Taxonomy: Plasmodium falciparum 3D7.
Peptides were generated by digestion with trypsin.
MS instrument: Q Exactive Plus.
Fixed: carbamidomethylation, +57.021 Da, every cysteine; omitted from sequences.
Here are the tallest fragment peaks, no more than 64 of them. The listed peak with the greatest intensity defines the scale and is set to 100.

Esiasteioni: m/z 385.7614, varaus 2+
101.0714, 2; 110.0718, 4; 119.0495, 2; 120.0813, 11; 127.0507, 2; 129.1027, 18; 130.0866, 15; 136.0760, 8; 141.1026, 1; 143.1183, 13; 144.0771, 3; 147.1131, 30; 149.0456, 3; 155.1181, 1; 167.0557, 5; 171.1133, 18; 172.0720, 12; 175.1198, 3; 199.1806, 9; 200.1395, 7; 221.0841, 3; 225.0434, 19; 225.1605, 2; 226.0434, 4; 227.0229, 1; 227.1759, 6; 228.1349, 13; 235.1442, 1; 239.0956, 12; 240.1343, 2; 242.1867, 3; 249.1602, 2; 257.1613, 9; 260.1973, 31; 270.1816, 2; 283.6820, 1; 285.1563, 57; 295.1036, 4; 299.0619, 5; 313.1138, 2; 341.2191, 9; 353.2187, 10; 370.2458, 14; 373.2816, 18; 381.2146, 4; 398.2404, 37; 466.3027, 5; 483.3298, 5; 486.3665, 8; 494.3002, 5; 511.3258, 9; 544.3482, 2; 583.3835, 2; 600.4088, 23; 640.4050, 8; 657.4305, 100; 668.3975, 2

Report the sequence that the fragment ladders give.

For the precursor at m/z 385.7614 in charge state 2+, the neutral mass is 769.508 Da.

The y series goes from the C-terminus, and its starting value is water plus a proton (19.018):
y1 147.1131: +128.0953 = K
y2 260.1973: +113.0842 = L/I
y3 373.2816: +113.0843 = L/I
y4 486.3665: +113.0849 = L/I
y5 600.4088: +114.0423 = N
y6 657.4305: +57.0217 = G
Delta (MH+ - last y): 113.09 = L/I

b series, N-terminal end first, starting from the mass of a proton (1.007):
b2 171.1133: +170.1060 = possibly A + V, or G + L/I
b3 285.1563: +114.0430 = N
b4 398.2404: +113.0841 = L/I
b5 511.3258: +113.0854 = L/I
Gap from the last b ion to MH+ - H2O: 241.18 = possibly K + L/I

Matched to LGNIIIK, 769.506 Da calc. These steps cannot tell L from I.

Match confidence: 0.99
Fragment annotation: 147.1131 (y1 +K) | 260.1973 (y2 +I) | 373.2816 (y3 +I) | 486.3665 (y4 +I) | 600.4088 (y5 +N) | 657.4305 (y6 +G) | 171.1133 (b2 +LG) | 285.1563 (b3 +N) | 398.2404 (b4 +I) | 511.3258 (b5 +I) | 129.1027 (y1-18) | 130.0866 (y1-17) | 242.1867 (y2-18) | 583.3835 (y5-17) | 640.4050 (y6-17) | 381.2146 (b4-17) | 494.3002 (b5-17) | 143.1183 (a2) | 257.1613 (a3) | 370.2458 (a4) | 483.3298 (a5) | 144.0771 (internal GN-28) | 172.0720 (internal GN) | 199.1806 (internal II-28) | 200.1395 (internal NI-28) | 227.1759 (internal II) | 228.1349 (internal NI) | 341.2191 (internal NII)